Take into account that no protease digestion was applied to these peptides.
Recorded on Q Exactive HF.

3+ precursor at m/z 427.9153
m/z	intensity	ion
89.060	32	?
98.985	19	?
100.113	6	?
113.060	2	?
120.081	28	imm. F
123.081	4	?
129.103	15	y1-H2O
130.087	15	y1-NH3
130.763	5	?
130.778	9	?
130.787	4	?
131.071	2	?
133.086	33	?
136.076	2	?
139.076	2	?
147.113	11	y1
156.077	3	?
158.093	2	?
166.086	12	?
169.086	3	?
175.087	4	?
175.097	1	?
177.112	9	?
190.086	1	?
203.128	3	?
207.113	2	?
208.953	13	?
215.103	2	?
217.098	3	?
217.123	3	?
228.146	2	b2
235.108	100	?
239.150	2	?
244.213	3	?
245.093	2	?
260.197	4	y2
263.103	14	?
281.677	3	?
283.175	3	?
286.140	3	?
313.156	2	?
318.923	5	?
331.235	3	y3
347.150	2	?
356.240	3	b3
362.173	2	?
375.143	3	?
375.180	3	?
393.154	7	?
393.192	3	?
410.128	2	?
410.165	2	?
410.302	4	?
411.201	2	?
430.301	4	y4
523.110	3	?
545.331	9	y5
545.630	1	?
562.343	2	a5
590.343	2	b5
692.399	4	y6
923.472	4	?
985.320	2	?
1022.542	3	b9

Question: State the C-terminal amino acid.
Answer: K, lysine.

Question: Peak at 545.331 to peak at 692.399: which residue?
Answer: Gap of 147.068 observed, consistent with residue mass 147.068 for phenylalanine (F).

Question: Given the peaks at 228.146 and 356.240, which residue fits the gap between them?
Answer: The spacing comes out at 128.094. That corresponds to lysine (K), residue mass 128.095.

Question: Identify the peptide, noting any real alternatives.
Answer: RAKSFFDVALK
Probability: 0.99

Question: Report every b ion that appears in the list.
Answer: b2, b3, b5 and b9.

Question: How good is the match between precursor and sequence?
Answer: Calculated m/z 427.9153 implies an error of 0.0 ppm.

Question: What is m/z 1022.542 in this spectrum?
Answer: For m/z 1022.542, the assignment is b9: the first 9 residues (RAKSFFDVA), charge 1+.